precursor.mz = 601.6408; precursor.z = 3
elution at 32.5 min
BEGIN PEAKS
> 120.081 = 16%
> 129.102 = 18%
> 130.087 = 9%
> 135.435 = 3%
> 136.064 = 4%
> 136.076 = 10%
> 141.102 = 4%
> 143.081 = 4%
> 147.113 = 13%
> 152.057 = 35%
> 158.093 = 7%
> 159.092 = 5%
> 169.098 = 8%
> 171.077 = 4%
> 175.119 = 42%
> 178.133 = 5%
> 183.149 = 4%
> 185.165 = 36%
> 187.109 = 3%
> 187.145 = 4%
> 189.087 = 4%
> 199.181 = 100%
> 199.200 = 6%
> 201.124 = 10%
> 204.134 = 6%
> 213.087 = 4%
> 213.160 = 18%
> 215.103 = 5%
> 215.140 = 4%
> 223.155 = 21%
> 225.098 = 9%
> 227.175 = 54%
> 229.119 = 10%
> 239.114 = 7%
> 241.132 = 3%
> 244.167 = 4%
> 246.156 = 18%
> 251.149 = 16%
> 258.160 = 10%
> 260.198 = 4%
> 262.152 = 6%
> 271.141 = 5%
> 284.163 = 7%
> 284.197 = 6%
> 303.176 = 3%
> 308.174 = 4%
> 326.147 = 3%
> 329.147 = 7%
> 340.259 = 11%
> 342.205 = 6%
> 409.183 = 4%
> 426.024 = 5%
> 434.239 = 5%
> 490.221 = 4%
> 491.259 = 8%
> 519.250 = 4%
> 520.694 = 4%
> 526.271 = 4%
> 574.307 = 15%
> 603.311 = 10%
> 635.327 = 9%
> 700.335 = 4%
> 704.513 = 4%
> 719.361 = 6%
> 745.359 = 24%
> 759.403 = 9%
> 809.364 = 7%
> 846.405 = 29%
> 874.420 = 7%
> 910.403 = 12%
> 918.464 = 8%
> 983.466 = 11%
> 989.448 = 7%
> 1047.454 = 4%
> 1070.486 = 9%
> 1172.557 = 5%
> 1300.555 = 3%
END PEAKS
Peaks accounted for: y1 +R 175.119; y2 +A 246.156; y4 +ST 434.239; y5 +G 491.259; y8 +GNM(ox) 809.364; y9 +T 910.403; y10 +H 1047.454; b2 +II 227.175; b3 +L 340.259; y1-NH3 158.093; y8-CH4SO 745.359; y9-CH4SO 846.405; y10-CH4SO 983.466; b11-H2O++ 574.307; a2 199.181; int(TSH) 326.147; int(LVE) 342.205
Proposed sequence: IILVETSHTGNM(ox)GSTAR, almost certain, 99%
Mods: oxidation on M12
Mass error: +0.7 ppm
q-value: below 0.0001
From protein: tRNA (cytidine/uridine-2'-O-)-methyltransferase TrmJ (trmJ, B4EZV0)
Protein positions: 7-23
Neutral mass: 1801.901 Da

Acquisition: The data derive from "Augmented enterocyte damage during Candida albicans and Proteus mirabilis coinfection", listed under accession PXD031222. Organisms in this study: Candida albicans and Proteus mirabilis HI4320. Peptides were produced with trypsin as the protease. MS used: Q Exactive HF.